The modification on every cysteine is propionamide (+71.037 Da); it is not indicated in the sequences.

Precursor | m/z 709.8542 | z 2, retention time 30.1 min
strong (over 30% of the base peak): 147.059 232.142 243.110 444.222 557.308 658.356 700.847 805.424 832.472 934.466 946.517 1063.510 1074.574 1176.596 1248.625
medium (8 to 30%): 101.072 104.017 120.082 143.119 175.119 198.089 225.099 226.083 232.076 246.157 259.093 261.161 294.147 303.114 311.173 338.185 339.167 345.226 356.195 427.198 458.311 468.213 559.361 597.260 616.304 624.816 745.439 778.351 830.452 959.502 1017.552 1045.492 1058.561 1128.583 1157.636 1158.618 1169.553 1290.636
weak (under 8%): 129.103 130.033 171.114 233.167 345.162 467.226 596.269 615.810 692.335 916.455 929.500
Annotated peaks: y1 +R = 175.12 | y2 +G = 232.14 | y4 +PD = 444.22 | y5 +L = 557.31 | y6 +T = 658.36 | y7 +F = 805.42 | y8 +E = 934.47 | y9 +E = 1063.51 | y10 +I = 1176.60 | y11 +N = 1290.64 | b2 +QN = 243.11 | b3 +I = 356.20 | y4-NH3 = 427.20 | y8-H2O = 916.46 | y9-H2O = 1045.49 | b2-H2O = 225.10 | b2-NH3 = 226.08 | b3-H2O = 338.19 | b3-NH3 = 339.17 | b4-H2O = 467.23 | b4-NH3 = 468.21 | b5-H2O = 596.27 | b5-NH3 = 597.26 | b10-H2O = 1169.55 | a1 = 101.07 | precursor-H2O++ = 700.85 | int EE = 259.09 | imm. F = 120.08
Best hit: QNIEEFTLPDGR
Est. probability: 99%
Calculated mass: 1417.6838 Da
Share of listed intensity explained: 59%
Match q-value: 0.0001
Measured neutral mass: 1417.694 Da
Residues the ladder does not order: P9-D10
Looks chimeric with: GICGANSWTIVAR [z=2] - b2 = 171.11 | y2 = 246.16 | b3 = 345.16 | y3 = 345.23 | y4 = 458.31 | y5 = 559.36 | y6 = 745.44 | y7 = 832.47 | y8 = 946.52 | y9 = 1017.55 | y10 = 1074.57 | y11 = 1248.63

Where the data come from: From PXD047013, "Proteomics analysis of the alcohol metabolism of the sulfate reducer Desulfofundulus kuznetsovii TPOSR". The sample under study is from Desulfofundulus sp. TPOSR. Conditions of this sample: strain: TPOSR (DSM 110707); genome: GCF_011393055.1; material: cells; treatment: lactate (20 mM) as electron donor; time: mid-exponential phase. Digest: trypsin. Fragment spectra were generated by HCD and measured on Orbitrap Exploris 480.